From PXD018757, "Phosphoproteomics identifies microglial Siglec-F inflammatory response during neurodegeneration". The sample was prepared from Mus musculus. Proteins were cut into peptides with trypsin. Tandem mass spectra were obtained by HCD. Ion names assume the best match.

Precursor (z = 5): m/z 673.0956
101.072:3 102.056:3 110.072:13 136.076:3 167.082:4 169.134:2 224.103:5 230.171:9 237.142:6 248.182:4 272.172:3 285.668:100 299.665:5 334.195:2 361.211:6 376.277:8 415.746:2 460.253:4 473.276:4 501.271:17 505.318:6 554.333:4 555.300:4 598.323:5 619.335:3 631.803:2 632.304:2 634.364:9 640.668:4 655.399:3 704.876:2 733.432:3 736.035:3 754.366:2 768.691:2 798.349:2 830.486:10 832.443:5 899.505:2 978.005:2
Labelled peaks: 376.28 = y1+ +K(tmt) | 505.32 = y2+ +E | 634.36 = y3+ +E | 733.43 = y4+ +V | 830.49 = y5+ +P | 415.75 = y5++ | 631.80 = y8++ +HQS(ph) | 361.21 = b1+ +(tmt)-M | 899.51 = y6-H3PO4+ | 704.88 = y10-H3PO4++ | 501.27 = b3-H3PO4+ | 598.32 = b4-H3PO4+ | 101.07 = imm(Q) | 102.06 = imm(E) | 110.07 = imm(H) | 230.17 = cleaved tag | 632.30 = y8++ isotope
Possible sequences:
1. (tmt)-MAS(ph)PPPS(ph)GPPSAAHT(ph)PFHQS(ph)PVEEK(tmt), tentative
2. (tmt)-MAS(ph)PPPSGPPS(ph)AAHT(ph)PFHQS(ph)PVEEK(tmt), speculative
3. (tmt)-MAS(ph)PPPS(ph)GPPS(ph)AAHTPFHQS(ph)PVEEK(tmt), speculative
The site of the modification is ambiguous.
Precursor neutral mass: 3360.442 Da